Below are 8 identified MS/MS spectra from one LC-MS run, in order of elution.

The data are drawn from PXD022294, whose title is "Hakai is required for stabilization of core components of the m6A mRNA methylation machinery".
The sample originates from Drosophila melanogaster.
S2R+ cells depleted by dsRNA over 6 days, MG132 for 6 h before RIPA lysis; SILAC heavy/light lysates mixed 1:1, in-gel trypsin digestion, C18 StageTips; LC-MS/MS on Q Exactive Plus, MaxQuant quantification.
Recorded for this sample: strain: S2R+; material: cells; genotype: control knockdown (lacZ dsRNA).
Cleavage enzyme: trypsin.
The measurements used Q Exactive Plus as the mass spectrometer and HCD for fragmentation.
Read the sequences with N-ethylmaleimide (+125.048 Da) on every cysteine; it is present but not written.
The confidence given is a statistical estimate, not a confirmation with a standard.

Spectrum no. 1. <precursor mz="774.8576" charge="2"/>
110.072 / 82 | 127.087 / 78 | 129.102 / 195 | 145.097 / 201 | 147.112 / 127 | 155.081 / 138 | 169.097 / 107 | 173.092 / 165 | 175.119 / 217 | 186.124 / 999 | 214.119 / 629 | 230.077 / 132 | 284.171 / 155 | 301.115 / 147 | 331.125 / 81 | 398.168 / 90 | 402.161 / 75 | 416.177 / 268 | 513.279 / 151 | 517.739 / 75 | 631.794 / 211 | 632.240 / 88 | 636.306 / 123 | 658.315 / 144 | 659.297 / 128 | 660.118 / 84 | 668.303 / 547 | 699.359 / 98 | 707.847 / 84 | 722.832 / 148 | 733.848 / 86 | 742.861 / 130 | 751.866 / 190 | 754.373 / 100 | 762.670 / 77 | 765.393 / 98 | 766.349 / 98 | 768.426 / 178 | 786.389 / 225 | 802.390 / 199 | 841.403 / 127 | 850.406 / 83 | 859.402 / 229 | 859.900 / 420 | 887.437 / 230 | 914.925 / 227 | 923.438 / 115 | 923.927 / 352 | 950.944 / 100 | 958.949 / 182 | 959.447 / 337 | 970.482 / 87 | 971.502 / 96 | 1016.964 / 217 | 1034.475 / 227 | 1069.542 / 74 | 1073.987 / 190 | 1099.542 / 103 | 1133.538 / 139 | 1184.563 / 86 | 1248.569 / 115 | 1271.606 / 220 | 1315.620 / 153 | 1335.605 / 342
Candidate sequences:
- NVSDVM[Oxidation]TSWTQHK (firm)
Calculated monoisotopic mass: 1547.7038 Da
Fragment ions:
110.072	Imm-H
129.102	y1-H2O
147.112	y1
186.124	a2
214.119	b2
284.171	y2
398.168	b4-H2O
416.177	b4
513.279	y4
517.739	y8^2
636.306	y11-CH4SO^2
659.297	y11-H2O^2
668.303	y11^2
699.359	y5
742.861	precursor-CH4SO^2
766.349	precursor-NH3^2
786.389	y6
887.437	y7
1034.475	y8
1069.542	y9-CH4SO
1133.538	y9
1184.563	y10-CH4SO
1248.569	y10
1271.606	y11-CH4SO
1335.605	y11

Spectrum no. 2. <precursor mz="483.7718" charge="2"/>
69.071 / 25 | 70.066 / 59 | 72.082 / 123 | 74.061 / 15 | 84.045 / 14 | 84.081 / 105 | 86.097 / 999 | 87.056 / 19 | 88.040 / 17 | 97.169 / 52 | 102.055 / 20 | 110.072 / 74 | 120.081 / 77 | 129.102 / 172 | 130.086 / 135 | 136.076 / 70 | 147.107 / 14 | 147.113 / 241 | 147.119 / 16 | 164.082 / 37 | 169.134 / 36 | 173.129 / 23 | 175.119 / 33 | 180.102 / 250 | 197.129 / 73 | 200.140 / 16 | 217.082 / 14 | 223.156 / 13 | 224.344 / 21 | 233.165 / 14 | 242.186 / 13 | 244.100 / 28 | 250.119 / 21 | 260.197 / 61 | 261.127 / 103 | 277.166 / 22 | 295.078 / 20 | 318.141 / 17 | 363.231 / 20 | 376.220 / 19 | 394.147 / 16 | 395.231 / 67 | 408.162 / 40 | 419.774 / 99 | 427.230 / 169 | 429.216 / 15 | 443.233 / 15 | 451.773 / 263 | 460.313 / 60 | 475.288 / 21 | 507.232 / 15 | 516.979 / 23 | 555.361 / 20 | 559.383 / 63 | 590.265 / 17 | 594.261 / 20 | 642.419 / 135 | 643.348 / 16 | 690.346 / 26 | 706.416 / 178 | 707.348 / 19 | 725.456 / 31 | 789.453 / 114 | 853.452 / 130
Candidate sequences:
- IM[Oxidation]M[Oxidation]VSLLK (firm)
Calculated monoisotopic mass: 965.5290 Da
From protein: UDP-glucose:glycoprotein glucosyltransferase (Uggt, Q09332)
Protein positions: 1257-1264
Fragment ions:
72.082	Imm-V
84.081	Imm-K-NH3
86.097	Imm-L/I
129.102	y1-H2O
130.086	y1-NH3
147.113	y1
197.129	b2-CH4SO
242.186	y2-H2O
260.197	y2
261.127	b2
295.078	internal M[Oxidation]M[Oxidation]
394.147	internal M[Oxidation]M[Oxidation]V
395.231	y7-CH4SO^2
408.162	b3
427.230	y7^2
443.233	b4-CH4SO
451.773	precursor-CH4SO^2
460.313	y4
507.232	b4
559.383	y5
594.261	b5
642.419	y6-CH4SO
643.348	b6-CH4SO
706.416	y6
707.348	b6
789.453	y7-CH4SO
853.452	y7

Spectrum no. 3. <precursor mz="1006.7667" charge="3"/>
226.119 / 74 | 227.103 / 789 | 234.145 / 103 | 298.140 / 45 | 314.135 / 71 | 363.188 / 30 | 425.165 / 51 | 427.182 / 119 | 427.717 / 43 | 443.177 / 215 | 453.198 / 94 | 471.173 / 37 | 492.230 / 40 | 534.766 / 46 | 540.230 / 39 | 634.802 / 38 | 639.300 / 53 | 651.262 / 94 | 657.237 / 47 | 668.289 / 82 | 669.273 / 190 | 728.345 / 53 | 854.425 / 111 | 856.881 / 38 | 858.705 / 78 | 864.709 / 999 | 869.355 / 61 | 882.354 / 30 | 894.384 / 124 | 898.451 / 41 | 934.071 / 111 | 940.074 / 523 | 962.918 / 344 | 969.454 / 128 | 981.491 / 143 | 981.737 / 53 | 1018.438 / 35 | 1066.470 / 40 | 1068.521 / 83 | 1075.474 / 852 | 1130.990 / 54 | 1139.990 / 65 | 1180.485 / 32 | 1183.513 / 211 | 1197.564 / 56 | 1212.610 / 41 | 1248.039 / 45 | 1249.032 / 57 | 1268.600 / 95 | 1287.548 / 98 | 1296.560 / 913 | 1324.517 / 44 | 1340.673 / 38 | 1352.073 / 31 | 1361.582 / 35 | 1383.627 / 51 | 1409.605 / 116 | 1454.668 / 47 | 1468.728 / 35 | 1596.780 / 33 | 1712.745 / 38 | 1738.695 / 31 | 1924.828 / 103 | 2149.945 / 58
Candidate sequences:
- AEPEPESEPQPDEEADAEVDSKFEESK (firm)
Calculated monoisotopic mass: 3017.2785 Da
Fragment ions:
226.119	internal PQ
227.103	internal EP
234.145	y2
298.140	b3
314.135	internal PES
363.188	y3
427.182	b4
427.717	y7^2
443.177	internal EPES
453.198	internal EPEP
471.173	internal PDEE
492.230	y4
534.766	y9^2
540.230	internal PEPES
634.802	y11^2
639.300	y5
657.237	internal PDEEAD
668.289	internal PESEPQ
669.273	internal PEPESE
854.425	y7
856.881	y15^2
869.355	b8
940.074	y25^3
962.918	y17^2
969.454	y8
1018.438	y18-NH3^2
1066.470	y19-H2O^2
1068.521	y9
1075.474	y19^2
1130.990	y20-H2O^2
1139.990	y20^2
1183.513	y21^2
1197.564	y10
1248.039	y22^2
1268.600	y11
1287.548	y23-H2O^2
1296.560	y23^2
1352.073	y24-H2O^2
1383.627	y12
1409.605	y25^2
1454.668	y13
1712.745	y15
1924.828	y17
2149.945	y19

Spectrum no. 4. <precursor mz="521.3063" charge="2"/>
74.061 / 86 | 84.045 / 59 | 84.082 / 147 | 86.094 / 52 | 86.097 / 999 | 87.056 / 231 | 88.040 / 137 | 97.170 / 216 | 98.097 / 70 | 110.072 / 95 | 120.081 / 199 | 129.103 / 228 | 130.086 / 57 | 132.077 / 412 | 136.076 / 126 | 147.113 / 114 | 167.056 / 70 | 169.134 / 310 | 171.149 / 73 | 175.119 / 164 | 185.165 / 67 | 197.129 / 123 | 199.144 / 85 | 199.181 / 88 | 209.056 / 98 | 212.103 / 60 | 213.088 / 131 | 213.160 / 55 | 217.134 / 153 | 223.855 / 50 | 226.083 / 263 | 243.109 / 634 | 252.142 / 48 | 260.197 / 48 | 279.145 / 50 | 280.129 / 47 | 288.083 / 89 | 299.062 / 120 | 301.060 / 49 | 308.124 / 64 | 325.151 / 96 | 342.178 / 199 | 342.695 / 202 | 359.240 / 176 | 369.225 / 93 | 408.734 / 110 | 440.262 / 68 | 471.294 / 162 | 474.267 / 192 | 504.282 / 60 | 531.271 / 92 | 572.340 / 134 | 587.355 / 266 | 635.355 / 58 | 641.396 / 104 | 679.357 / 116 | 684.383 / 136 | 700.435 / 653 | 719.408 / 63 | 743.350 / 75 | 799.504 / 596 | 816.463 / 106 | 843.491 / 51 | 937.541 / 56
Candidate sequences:
- NQVLLDLAR (firm)
Calculated monoisotopic mass: 1040.5978 Da
From protein: Dual 3',5'-cyclic-AMP and -GMP phosphodiesterase 11 (Pde11, Q9VJ79)
Protein positions: 588-596
Fragment ions:
84.045	Imm-Q-NH3
86.097	Imm-L/I
87.056	a1
88.040	Imm-D
175.119	y1
185.165	internal VL-CO
213.160	internal VL
226.083	b2-NH3
243.109	b2
325.151	b3-NH3
342.178	b3
359.240	y3
474.267	y4
587.355	y5
700.435	y6
799.504	y7

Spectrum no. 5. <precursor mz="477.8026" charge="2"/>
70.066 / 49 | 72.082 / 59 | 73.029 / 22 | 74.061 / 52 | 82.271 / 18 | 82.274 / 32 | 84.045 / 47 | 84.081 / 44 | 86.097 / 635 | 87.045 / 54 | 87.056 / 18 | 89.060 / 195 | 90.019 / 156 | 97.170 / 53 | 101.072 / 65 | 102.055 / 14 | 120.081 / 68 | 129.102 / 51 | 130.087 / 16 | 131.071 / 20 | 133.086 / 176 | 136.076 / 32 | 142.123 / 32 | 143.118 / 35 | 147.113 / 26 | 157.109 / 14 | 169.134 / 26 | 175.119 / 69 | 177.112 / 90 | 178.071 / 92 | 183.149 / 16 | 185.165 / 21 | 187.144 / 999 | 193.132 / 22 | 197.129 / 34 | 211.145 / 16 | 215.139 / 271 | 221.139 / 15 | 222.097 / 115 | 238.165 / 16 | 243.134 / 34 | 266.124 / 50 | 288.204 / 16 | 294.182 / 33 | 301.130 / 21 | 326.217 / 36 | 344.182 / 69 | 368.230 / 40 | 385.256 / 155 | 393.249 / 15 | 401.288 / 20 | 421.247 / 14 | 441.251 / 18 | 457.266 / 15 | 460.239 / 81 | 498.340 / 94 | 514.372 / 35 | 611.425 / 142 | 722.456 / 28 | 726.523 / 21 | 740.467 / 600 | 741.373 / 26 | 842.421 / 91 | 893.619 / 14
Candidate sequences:
- TIELLPLR (firm)
Calculated monoisotopic mass: 953.5910 Da
From protein: Condensin complex subunit 1 (Cap-D2, Q9VAJ1)
Protein positions: 209-216
Fragment ions:
70.066	Imm-P
74.061	a1
84.045	Imm-E-H2O
86.097	Imm-L/I
102.055	Imm-E
157.109	y1-H2O
175.119	y1
183.149	internal LP-CO
187.144	a2
197.129	b2-H2O
211.145	internal LP
215.139	b2
243.134	internal IE
288.204	y2
344.182	b3
368.230	y3-NH3
385.256	y3
457.266	b4
498.340	y4
611.425	y5
722.456	y6-H2O
740.467	y6

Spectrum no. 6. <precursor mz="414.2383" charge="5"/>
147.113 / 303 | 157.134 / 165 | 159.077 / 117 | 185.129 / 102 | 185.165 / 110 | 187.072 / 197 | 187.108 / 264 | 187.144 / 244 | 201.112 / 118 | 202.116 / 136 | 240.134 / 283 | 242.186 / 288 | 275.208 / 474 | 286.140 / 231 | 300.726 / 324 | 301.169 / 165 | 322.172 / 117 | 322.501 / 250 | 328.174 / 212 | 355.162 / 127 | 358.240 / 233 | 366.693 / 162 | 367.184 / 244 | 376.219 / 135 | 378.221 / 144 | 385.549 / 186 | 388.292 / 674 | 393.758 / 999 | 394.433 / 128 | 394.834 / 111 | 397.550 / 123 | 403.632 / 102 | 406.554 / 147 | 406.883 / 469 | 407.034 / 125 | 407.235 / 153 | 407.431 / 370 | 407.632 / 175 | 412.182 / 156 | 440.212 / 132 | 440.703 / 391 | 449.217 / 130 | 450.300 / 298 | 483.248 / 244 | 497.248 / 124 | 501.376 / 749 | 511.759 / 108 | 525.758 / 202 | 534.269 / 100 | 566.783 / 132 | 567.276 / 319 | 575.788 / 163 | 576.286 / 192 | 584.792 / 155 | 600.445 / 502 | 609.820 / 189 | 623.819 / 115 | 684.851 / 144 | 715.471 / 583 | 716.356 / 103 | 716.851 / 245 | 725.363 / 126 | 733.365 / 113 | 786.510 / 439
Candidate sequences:
- QKDGALHM[Oxidation]IGTLADVLLKK (firm)
Calculated monoisotopic mass: 2066.1558 Da
From protein: GH01576p (msk, Q86NK4)
Protein positions: 430-448
Fragment ions:
147.113	y1
157.134	internal AL-CO
159.077	internal GT
185.129	internal AL
187.072	internal AD
240.134	b2-NH3
242.186	internal LK
275.208	y2
286.140	internal ADV
300.726	y5^2
355.162	b3-NH3
358.240	y6^2
366.693	b7-H2O^2
367.184	b7-NH3^2
388.292	y3
393.758	y7^2
412.182	b4-NH3
440.212	b8-H2O^2
440.703	b8-NH3^2
449.217	b8^2
450.300	y8^2
497.248	b9-NH3^2
501.376	y4
525.758	b10-NH3^2
534.269	b10^2
575.788	b11-H2O^2
576.286	b11-H2O^2 M+1
584.792	b11^2
600.445	y5
715.471	y6
725.363	b14-H2O^2
733.365	b7-NH3
786.510	y7

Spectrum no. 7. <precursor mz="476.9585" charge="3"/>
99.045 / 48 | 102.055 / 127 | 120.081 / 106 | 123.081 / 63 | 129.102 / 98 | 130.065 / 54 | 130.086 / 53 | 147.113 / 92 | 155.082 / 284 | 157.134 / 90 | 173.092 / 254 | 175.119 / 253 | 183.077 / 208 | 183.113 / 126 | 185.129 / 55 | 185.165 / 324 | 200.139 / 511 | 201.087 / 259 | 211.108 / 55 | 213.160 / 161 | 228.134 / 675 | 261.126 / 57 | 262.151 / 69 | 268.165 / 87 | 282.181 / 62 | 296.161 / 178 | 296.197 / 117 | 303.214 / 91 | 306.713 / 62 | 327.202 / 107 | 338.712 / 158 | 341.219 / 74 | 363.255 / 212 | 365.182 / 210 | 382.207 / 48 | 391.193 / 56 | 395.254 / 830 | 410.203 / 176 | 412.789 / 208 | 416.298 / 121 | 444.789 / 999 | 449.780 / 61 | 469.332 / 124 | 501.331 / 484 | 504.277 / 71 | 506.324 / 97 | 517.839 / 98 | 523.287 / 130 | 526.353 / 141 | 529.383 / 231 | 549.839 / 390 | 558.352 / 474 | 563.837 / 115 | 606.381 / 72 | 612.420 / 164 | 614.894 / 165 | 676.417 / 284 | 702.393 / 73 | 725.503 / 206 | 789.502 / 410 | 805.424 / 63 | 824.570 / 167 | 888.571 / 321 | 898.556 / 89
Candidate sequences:
- EALNIVLM[Oxidation]LIKR (firm)
Calculated monoisotopic mass: 1427.8534 Da
From protein: Proteasome-associated protein ECM29 homolog (CG8858, Q9V677)
Protein positions: 1827-1838
Fragment ions:
102.055	a1
157.134	internal AL-CO
173.092	a2
175.119	y1
183.077	b2-H2O
185.129	internal AL
185.165	internal IV-CO
200.139	y3-NH3^2
201.087	b2
213.160	internal IV
228.134	internal LN
261.126	internal LM[Oxidation]
296.161	b3-H2O
303.214	y2
306.713	y5-CH4SO^2
327.202	internal NIV
338.712	y5^2
341.219	internal LNI
363.255	y6-CH4SO^2
395.254	y6^2
410.203	b4-H2O
412.789	y7-CH4SO^2
416.298	y3
444.789	y7^2
469.332	y8-CH4SO^2
501.331	y8^2
523.287	b5-H2O
526.353	y9-CH4SO^2
529.383	y4
549.839	y9-NH3^2
558.352	y9^2
606.381	y10-NH3^2
612.420	y5-CH4SO
614.894	y10^2
676.417	y5
725.503	y6-CH4SO
789.502	y6
824.570	y7-CH4SO
888.571	y7

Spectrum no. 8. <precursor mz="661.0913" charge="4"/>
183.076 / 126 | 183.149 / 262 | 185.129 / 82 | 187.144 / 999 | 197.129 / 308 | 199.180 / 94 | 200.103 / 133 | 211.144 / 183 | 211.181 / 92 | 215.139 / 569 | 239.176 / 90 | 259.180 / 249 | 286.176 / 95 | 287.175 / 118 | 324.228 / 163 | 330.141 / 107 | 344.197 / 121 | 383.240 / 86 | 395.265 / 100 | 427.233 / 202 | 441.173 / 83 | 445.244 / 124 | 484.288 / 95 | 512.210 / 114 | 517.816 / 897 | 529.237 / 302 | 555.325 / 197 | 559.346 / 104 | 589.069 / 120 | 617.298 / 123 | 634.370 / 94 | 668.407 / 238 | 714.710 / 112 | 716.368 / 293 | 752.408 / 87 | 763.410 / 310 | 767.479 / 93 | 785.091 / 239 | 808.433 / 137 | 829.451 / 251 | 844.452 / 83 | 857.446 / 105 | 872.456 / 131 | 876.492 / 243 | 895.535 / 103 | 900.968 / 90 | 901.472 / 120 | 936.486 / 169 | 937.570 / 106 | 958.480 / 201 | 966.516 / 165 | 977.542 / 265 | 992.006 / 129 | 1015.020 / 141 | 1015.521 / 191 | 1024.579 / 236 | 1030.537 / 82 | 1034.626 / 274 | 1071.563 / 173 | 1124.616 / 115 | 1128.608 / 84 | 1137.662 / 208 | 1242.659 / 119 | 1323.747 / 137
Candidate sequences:
- AQSGNALQASFDQWLEQVLATHVK (firm)
Calculated monoisotopic mass: 2640.3296 Da
From protein: Aluminum tubes, isoform G (alt, Q960Y8)
Protein positions: 727-750
Fragment ions:
183.076	b2-NH3
200.103	b2
286.176	internal LAT
330.141	internal SGNA
383.240	y3
427.233	internal NALQ
441.173	b5-NH3
484.288	y4
512.210	b6-NH3
529.237	b6
555.325	y5
668.407	y6
767.479	y7
857.446	y14^2
895.535	y8
900.968	y15^2
901.472	y15^2 M+1
936.486	y16^2
992.006	y17-NH3^2
1024.579	y9
1137.662	y10
1323.747	y11